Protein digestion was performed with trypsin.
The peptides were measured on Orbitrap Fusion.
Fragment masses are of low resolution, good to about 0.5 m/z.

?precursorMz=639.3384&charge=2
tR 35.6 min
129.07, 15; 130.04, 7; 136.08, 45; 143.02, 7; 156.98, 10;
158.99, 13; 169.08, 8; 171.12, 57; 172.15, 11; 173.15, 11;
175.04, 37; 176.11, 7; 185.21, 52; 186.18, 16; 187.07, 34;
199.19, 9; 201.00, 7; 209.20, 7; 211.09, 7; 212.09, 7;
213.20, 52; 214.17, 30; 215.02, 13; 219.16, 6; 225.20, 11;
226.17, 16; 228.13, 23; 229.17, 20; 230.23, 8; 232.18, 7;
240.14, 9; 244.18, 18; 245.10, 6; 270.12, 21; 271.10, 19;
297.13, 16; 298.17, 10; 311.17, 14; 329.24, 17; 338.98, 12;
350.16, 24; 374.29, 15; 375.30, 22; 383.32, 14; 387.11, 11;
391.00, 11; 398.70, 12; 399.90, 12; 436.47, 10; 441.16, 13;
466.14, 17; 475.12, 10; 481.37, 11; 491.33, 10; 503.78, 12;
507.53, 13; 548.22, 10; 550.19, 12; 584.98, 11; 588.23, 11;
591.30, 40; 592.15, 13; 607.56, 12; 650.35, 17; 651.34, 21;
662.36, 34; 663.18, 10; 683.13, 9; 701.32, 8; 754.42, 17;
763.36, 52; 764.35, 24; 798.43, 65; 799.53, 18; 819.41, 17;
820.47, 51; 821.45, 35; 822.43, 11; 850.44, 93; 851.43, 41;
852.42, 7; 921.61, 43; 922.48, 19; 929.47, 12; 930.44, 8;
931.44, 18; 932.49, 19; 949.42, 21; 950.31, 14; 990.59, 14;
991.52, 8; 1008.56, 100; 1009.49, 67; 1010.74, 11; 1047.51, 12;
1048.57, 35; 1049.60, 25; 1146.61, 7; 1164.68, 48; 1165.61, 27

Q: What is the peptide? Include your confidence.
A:
1) IGVSASTASESIR | 0.99

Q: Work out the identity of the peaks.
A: 175.04 [y1 +R], 375.30 [y3 +SI], 591.30 [y5 +SE], 662.36 [y6 +A], 763.36 [y7 +T], 850.44 [y8 +S], 921.61 [y9 +A], 1008.56 [y10 +S], 1164.68 [y12 +GV], 171.12 [b2 +IG], 270.12 [b3 +V], 990.59 [b11], 1146.61 [y12-H2O], 143.02 [a2], 329.24 [a4], 592.15 [y5 isotope], 663.18 [y6 isotope], 764.35 [y7 isotope], 851.43 [y8 isotope], 922.48 [y9 isotope], 1009.49 [y10 isotope], 1165.61 [y12 isotope]

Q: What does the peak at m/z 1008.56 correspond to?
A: Ion y10 is the peak at m/z 1008.56: the last 10 residues (SASTASESIR), charge 1+.

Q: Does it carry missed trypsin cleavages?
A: It has none.

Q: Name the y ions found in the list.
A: y1, y3, y5, y6, y7, y8, y9, y10 and y12.

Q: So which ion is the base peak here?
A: The annotation at m/z 1008.56 is y10, which stands for the last 10 residues (SASTASESIR), charge 1+.